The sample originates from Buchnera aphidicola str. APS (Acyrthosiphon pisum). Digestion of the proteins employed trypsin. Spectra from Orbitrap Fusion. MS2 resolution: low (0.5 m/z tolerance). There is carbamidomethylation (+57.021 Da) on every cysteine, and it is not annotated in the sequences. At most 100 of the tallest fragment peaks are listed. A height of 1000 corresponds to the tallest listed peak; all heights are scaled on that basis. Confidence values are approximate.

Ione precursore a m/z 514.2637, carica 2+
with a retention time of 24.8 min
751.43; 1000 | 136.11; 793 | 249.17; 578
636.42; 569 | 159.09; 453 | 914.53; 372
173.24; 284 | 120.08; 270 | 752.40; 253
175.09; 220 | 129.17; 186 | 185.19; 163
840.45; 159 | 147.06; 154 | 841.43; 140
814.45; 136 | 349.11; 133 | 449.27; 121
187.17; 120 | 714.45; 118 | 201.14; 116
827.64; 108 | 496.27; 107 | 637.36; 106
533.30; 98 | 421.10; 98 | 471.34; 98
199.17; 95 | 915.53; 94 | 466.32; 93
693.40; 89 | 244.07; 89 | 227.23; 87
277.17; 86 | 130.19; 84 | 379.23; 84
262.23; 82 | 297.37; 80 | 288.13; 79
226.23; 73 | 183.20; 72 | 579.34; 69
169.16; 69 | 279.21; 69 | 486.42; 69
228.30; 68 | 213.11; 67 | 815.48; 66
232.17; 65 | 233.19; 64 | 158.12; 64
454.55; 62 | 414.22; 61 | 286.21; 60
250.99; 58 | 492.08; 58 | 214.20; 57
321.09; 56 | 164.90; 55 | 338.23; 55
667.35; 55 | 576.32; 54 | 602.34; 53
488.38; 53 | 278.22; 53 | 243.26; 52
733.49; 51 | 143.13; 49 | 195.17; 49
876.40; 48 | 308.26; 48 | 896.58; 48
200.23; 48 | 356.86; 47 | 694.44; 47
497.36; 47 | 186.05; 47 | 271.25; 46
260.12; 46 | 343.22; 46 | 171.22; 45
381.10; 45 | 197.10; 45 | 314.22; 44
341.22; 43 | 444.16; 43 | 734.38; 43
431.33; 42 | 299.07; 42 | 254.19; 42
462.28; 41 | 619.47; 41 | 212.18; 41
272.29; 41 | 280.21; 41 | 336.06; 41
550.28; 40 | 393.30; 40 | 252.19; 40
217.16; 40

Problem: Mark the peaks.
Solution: [(751.43, "y6"), (136.11, "immonium Y"), (249.17, "a2"), (636.42, "y5"), (914.53, "y7"), (752.40, "y6 M+1"), (175.09, "y1"), (449.27, "b4"), (637.36, "y5 M+1"), (915.53, "y7 M+1"), (466.32, "y3"), (277.17, "b2"), (579.34, "y4"), (158.12, "y1-NH3"), (338.23, "y2"), (733.49, "y6-H2O"), (896.58, "y7-H2O"), (431.33, "b4-H2O")]

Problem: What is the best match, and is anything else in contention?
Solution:
1. LYDGIQYR, 99%

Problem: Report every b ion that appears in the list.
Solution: b2 and b4.

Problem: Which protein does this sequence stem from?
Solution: Ornithine carbamoyltransferase (argI, P57449), residues 100 to 107.

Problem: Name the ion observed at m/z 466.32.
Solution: m/z 466.32 is labelled y3, which refers to the last 3 residues (QYR), charge 1+.

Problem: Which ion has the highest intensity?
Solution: Ion: y6. m/z: 751.43. Corresponds to the last 6 residues (DGIQYR), charge 1+.